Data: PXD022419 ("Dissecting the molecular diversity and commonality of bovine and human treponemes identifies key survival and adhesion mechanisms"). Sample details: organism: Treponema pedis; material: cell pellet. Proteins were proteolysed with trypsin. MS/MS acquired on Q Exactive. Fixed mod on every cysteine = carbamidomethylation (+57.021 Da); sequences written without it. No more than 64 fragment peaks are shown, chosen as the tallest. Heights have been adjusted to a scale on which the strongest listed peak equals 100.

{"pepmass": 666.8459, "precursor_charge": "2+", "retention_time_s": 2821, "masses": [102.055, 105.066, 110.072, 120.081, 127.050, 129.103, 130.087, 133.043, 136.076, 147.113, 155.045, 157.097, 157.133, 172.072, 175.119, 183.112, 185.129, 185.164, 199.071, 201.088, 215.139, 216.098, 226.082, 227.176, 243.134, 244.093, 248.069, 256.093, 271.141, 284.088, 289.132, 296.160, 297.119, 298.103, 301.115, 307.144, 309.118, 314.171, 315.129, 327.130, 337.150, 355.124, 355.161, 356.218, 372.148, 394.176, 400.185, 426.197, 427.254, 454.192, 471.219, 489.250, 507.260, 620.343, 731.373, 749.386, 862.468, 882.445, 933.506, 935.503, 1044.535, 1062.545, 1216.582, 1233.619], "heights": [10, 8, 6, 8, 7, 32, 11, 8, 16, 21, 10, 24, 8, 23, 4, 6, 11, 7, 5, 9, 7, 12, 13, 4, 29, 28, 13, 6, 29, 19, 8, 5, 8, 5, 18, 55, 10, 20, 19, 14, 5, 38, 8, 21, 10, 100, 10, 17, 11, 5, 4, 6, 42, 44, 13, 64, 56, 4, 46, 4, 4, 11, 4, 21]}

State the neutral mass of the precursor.
It comes to 1331.677 Da, via (m/z − 1.00728) × 2.

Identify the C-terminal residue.
It is lysine (K).

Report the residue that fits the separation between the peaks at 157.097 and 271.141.
With a residue mass of 114.043, asparagine (N) matches the gap of 114.044.

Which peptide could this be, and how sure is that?
- VGNEAIELLSCK [99%]

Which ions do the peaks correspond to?
102.06 [immonium E], 129.10 [a2], 130.09 [y1-NH3], 133.04 [immonium C(cam)], 147.11 [y1], 157.10 [b2], 157.13 [internal AI-CO], 172.07 [internal GN], 185.13 [internal AI], 201.09 [internal EA], 215.14 [internal IE-CO], 216.10 [internal NE-CO], 226.08 [internal NE-H2O], 227.18 [internal LL], 243.13 [internal IE], 244.09 [internal NE], 248.07 [internal SC], 271.14 [b3], 289.13 [y2-H2O], 296.16 [internal EAI-H2O], 297.12 [internal NEA-H2O], 301.12 [internal GNE], 307.14 [y2], 314.17 [internal EAI], 315.13 [internal NEA], 356.22 [internal IEL], 394.18 [y3], 400.19 [b4], 427.25 [internal AIEL], 454.19 [b5-NH3], 471.22 [b5], 489.25 [y4-H2O], 507.26 [y4], 620.34 [y5], 731.37 [y6-H2O], 749.39 [y6], 862.47 [y7], 933.51 [y8], 1044.54 [y9-H2O], 1062.55 [y9], 1216.58 [y11-NH3], 1233.62 [y11]